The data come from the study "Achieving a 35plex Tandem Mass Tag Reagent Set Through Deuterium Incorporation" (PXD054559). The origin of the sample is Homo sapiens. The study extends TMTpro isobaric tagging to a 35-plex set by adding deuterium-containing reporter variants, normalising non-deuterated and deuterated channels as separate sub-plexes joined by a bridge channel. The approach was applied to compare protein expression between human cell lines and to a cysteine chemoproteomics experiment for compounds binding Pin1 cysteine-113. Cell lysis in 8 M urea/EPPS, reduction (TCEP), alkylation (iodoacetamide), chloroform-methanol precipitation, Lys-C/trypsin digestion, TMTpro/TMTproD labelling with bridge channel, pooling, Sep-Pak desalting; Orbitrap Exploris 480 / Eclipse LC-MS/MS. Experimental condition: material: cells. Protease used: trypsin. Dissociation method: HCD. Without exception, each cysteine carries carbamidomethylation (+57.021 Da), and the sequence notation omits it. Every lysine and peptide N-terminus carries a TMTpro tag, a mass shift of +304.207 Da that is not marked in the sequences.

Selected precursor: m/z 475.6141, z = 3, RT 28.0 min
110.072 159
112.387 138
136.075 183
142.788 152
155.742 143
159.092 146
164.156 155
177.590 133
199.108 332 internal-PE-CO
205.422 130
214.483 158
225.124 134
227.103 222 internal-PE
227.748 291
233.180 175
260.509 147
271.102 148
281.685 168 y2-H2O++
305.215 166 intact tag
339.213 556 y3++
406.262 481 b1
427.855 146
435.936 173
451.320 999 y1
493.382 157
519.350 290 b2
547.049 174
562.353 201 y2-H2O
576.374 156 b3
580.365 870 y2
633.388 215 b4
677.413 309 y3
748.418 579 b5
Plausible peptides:
#1 TLGGDPEK, 99%
Modified residues: only the fixed ones | Share of listed intensity explained: 65% | Source protein: Iron-responsive element-binding protein 2 (IREB2, P48200) | Species: Homo sapiens | Measured neutral mass: 1423.820 Da | Residues whose order the peaks leave open: none